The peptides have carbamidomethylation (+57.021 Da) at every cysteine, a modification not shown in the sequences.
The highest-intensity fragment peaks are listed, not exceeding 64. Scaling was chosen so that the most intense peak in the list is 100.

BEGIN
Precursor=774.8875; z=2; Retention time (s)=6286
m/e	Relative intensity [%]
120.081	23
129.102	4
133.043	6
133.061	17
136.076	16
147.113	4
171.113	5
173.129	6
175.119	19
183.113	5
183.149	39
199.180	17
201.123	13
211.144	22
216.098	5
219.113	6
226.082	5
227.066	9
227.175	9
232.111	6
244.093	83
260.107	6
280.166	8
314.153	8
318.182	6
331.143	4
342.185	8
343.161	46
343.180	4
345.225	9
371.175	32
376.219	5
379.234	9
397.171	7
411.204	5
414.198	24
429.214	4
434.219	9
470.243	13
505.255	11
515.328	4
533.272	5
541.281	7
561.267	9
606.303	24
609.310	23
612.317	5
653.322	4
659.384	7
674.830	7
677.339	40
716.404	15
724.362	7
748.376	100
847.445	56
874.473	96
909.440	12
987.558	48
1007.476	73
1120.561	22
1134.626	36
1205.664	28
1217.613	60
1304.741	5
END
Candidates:
* LSMPLCVAATAMQR (high)
Mods: only the fixed ones
Formula: C64H113N19O19S3
Calculated mass: 1547.7622 Da
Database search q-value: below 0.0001
Source protein: (S)-2-hydroxy-acid oxidase (hao1, A0A8C4EIC0)
Taxon: Dicentrarchus labrax
Neutral mass: 1547.760 Da
Peak labels: 748.376: y7+, 1007.476: y9+, 1217.613: y11+, 847.445: y8+, 677.339: y6+, 371.175: int PLC, 606.303: y5+, 609.310: y11++, 1120.561: y10+, 175.119: y1+, 201.123: b2+, 470.243: int PLCV, 505.255: y4+, 434.219: y3+, 314.153: b3-H2O+, 342.185: int MPL, 674.830: y12++, 541.281: int PLCVA, 173.129: a2+, 133.043: imm. C(cam), 183.113: b2-H2O+, 411.204: b4-H2O+, 612.317: int PLCVAA, 331.143: int CVA, 429.214: b4+

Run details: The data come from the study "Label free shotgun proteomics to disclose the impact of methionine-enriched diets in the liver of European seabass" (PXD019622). Sample from Dicentrarchus labrax. Conditions of this sample: material: liver; time: 85 days of feeding. For digestion, trypsin was used. Spectra from Q Exactive.